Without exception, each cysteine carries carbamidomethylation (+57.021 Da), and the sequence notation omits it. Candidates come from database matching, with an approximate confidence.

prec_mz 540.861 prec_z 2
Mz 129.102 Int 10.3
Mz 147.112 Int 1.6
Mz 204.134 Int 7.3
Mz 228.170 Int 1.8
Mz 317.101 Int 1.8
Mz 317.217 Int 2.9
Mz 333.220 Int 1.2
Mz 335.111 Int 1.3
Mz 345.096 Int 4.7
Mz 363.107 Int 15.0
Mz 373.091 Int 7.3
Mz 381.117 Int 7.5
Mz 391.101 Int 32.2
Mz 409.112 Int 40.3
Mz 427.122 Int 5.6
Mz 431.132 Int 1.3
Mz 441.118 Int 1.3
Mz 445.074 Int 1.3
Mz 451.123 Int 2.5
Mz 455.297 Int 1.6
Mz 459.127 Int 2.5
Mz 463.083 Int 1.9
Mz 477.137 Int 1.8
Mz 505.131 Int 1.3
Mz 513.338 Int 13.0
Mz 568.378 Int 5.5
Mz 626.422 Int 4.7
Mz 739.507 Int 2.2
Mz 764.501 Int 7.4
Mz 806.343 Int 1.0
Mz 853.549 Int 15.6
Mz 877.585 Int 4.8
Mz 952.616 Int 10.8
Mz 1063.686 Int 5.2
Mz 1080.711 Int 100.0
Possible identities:
#1 KVNIIPVIGK (high, 99%)
Monoisotopic mass: 1079.7067 Da
Explained intensity: 58%
Backbone bonds with an ion: 9 of 9
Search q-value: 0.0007
Protein match: Septin-1 (SEPTIN1, Q8WYJ6)
Precursor neutral mass: 1079.707 Da
Order taken from the database: none
Identified fragments:
129.10 y1-H2O
147.11 y1
204.13 y2
228.17 b2
317.22 y3
333.22 b6 2+
455.30 b4
513.34 y5
568.38 b5
626.42 y6
739.51 y7
764.50 b7
853.55 y8
877.59 b8
952.62 y9
1080.71 p

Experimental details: Species of origin: Homo sapiens. The sample: strain: Jurkat; material: cells; health: T-cell acute lymphoblastic leukemia; treatment: lysis with sodium deoxycholate; dose: 0.25% (w/v); extract: HLA class I immunoprecipitation (W6/32); fraction: pooled even fractions. The peptides were analyzed without enzymatic digestion. Tandem mass spectra were obtained on Orbitrap Fusion Lumos.